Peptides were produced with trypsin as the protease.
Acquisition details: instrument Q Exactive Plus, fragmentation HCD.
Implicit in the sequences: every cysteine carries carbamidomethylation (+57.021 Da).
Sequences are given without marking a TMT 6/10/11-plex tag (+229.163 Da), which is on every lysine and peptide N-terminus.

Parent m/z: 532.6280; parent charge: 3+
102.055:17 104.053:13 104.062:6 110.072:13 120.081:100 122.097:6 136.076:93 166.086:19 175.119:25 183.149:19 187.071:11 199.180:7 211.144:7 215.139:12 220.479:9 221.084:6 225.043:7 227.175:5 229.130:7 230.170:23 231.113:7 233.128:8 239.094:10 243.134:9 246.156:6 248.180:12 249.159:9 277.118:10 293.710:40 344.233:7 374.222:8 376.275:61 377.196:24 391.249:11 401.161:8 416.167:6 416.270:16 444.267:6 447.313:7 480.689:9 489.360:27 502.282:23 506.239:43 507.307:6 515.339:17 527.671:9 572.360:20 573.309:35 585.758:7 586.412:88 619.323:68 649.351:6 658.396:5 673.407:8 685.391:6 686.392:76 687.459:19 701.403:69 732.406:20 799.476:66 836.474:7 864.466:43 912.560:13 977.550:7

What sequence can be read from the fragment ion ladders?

The precursor m/z of 532.6280 at charge 3+ translates to a neutral mass of 1594.862 Da.

y series (read from the C-terminus; start 19.018, water plus a proton):
y1 175.119: +156.101 = R
y2 246.156: +71.037 = A
y3 377.196: +131.040 = M
y4 506.239: +129.043 = E
y5 619.323: +113.084 = L/I
y6 732.406: +113.083 = L/I
The whole peptide (MH+) lies 863.46 above the last y ion, matching residues left unassigned

The b series is read from the N-terminus and starts from a proton (1.007):
b2 416.270: +415.263 = tentatively S + V, after taking off the terminal +229.16, order unknown
b3 515.339: +99.069 = V
b4 572.360: +57.021 = G
b5 701.403: +129.043 = E
b6 864.466: +163.063 = Y
b7 977.550: +113.084 = L/I

These steps get as far as (415.263 Da)VGEYLLEMAR, leaving the gaps open. I and L are not distinguished.

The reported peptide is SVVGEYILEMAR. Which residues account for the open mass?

The gap of 415.263 is (+229.16)-SV, calculated 415.263.
Its calculated mass is 1594.859 Da, and the precursor gives 1594.862.

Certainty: high, 99%
Peaks accounted for:
175.119: y1 +R
246.156: y2 +A
377.196: y3 +M
506.239: y4 +E
619.323: y5 +L
732.406: y6 +I
416.270: b2 +SV
515.339: b3 +V
572.360: b4 +G
701.403: b5 +E
864.466: b6 +Y
977.550: b7 +I
229.130: y2-NH3
673.407: a5
836.474: a6
102.055: imm. E
104.053: imm. M
136.076: imm. Y
230.170: whole tag